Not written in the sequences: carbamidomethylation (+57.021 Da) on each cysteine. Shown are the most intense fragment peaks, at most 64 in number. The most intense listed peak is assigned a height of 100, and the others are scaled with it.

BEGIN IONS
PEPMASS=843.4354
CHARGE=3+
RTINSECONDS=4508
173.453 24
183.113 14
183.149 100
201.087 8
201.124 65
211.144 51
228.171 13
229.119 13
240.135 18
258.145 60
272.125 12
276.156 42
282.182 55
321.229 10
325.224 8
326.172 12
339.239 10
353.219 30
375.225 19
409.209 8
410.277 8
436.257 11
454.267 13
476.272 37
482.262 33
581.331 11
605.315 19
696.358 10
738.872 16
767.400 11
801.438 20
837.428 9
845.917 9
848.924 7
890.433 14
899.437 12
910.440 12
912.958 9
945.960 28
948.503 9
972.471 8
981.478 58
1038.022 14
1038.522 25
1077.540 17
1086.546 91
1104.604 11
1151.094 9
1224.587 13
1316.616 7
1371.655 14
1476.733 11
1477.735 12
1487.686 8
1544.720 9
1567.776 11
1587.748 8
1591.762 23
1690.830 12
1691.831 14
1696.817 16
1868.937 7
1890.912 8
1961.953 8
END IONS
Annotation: 183.149 (internal PI-CO), 201.087 (internal AE), 201.124 (a2), 211.144 (internal PI), 228.171 (internal VK), 229.119 (b2), 258.145 (y2-H2O), 272.125 (internal AAE), 276.156 (y2), 282.182 (internal PIA), 325.224 (internal VKP), 326.172 (internal PVE), 339.239 (internal KPI), 353.219 (internal PIAA), 375.225 (y3), 410.277 (internal KPIA), 436.257 (b4-H2O), 454.267 (b4), 476.272 (y4), 482.262 (internal PIAAE), 581.331 (internal PIAAEV), 605.315 (y5), 738.872 (y12++), 767.400 (y20+++), 801.438 (y7), 837.428 (parent-H2O+++), 845.917 (y14++), 910.440 (y15++), 912.958 (b16++), 945.960 (y16++), 948.503 (y8), 972.471 (y17-H2O++), 981.478 (y17++), 1038.022 (y18++), 1038.522 (y18++ isotope), 1077.540 (b19++), 1086.546 (y19++), 1104.604 (y9), 1476.733 (y12), 1477.735 (y12 isotope), 1591.762 (y13), 1690.830 (y14), 1691.831 (y14 isotope), 1890.912 (y16), 1961.953 (y17)
Best match: EVKPIAAEVDENERFPVETVEK
Estimated confidence: very high, 99%
Theoretical neutral mass: 2527.2806 Da
Precursor error: +1.5 ppm
Explained intensity: 83%
Bond coverage: 17 of 21
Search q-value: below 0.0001
Protein: Acyl-CoA dehydrogenase, C-terminal domain protein (bcd2, D5RDU9)
Protein positions: 23-44
Protein's organism: Fusobacterium nucleatum
Measured neutral mass: 2527.284 Da

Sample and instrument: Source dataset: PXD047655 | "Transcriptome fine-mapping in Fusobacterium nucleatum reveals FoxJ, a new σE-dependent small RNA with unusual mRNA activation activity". Biological source: Fusobacterium nucleatum subsp. nucleatum ATCC 23726. The sample: strain: ATCC 23726; material: cells; genome: NZ_CP028109.1. Proteins were digested with trypsin. MS instrument: Orbitrap Fusion | fragmentation: HCD.